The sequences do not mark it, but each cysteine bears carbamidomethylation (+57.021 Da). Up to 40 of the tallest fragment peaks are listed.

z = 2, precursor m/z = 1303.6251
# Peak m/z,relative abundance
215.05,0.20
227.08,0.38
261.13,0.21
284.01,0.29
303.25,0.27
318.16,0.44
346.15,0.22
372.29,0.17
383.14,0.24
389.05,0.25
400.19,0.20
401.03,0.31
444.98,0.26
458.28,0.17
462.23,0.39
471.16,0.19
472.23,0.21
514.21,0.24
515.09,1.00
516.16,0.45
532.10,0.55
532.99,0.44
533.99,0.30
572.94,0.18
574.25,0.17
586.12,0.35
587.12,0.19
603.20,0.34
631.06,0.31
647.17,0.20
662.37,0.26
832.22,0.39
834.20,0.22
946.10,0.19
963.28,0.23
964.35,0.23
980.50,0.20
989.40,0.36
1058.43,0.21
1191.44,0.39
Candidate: DVMEGVPEMLDSIQVEATFPDGVK - fairly confident
Chemical formula: C113H180N26O40S2
Theoretical neutral mass: 2605.2292 Da
Share of listed intensity explained: 42%
Cleavages seen: 9 of 23
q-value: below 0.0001
Protein match: Urease subunit gamma (ureA, P75030)
Observed mass: 2605.236 Da
Peak identities: 515.09 -> y5+; 532.10 -> b5+; 516.16 -> y5+ iso1; 318.16 -> a3+; 603.20 -> a6+; 631.06 -> b6+; 303.25 -> y3+; 662.37 -> y6+; 514.21 -> b5-H2O+; 963.28 -> y9+; 834.20 -> y8+; 346.15 -> b3+; 400.19 -> y4-H2O+; 215.05 -> b2+

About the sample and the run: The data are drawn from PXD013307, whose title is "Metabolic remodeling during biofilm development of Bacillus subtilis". Sample species: Bacillus subtilis subsp. subtilis NCIB 3610 = ATCC 6051 = DSM 10. The sample: strain: NCIB 3610; material: pellicle biofilm cells; time: 28 h. Enzyme: trypsin. The fragmentation method was HCD. Expect fragment mass errors of up to 0.5 m/z.